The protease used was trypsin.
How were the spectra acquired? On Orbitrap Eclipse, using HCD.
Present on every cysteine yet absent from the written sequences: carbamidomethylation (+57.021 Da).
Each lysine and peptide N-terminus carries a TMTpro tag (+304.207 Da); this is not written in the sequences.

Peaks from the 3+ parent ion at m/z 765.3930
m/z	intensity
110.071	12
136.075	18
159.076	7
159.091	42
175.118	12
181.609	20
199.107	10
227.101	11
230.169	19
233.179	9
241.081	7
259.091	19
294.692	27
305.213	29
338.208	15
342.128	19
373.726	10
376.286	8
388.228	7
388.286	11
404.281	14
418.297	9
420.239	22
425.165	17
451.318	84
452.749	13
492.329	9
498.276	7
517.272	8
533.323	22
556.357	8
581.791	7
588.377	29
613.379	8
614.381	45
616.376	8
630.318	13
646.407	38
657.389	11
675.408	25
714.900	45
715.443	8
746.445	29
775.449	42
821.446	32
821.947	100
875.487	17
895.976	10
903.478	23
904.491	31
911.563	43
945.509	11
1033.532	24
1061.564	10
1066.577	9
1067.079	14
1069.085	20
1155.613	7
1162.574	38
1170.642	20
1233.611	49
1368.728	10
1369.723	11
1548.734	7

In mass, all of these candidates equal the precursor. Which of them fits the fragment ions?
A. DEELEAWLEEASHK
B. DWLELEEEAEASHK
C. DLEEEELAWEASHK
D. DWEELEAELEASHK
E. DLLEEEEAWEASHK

Candidate E.

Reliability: 0.99
Peak assignments: [(110.07, "immonium H"), (159.08, "int AS"), (159.09, "immonium W"), (241.08, "int EE-H2O"), (259.09, "int EE"), (294.69, "y2++"), (305.21, "intact tag"), (338.21, "y3++"), (373.73, "y4++"), (420.24, "b1+"), (451.32, "y1+"), (533.32, "b2+"), (588.38, "y2+"), (646.41, "b3+"), (675.41, "y3+"), (746.45, "y4+"), (775.45, "b4+"), (875.49, "y5+"), (904.49, "b5+"), (1033.53, "b6+"), (1061.56, "y6+"), (1162.57, "b7+"), (1233.61, "b8+"), (1548.73, "b10+")]